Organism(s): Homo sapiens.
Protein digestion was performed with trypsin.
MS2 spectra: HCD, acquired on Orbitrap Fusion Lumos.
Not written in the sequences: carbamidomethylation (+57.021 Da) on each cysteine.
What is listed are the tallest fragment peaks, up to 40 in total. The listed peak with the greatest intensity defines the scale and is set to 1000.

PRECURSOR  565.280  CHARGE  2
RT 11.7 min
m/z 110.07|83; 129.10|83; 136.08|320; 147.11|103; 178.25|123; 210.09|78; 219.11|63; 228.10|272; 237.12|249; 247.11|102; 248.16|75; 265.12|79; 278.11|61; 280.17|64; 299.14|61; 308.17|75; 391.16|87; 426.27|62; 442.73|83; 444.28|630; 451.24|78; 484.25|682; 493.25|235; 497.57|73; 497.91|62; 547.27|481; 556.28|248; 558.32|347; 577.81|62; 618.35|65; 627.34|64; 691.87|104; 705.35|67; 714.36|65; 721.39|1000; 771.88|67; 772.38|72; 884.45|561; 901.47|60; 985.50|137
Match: GSTYYNPSLK [99%]
Mods: none | Intensity explained: 73% | Neutral mass: 1128.545 Da | Order not shown by the fragments: G1-S2, P7-L9
Fragment matches:
129.10,y1-H2O
136.08,imm(Y)
147.11,y1
228.10,b3-H2O
237.12,int TY-CO
247.11,int TY-H2O
265.12,int TY
278.11,int YN
391.16,b4-H2O
426.27,y4-H2O
442.73,y7^2
444.28,y4
484.25,y8-H2O^2
493.25,y8^2
556.28,precursor-H2O^2
558.32,y5
721.39,y6
884.45,y7
985.50,y8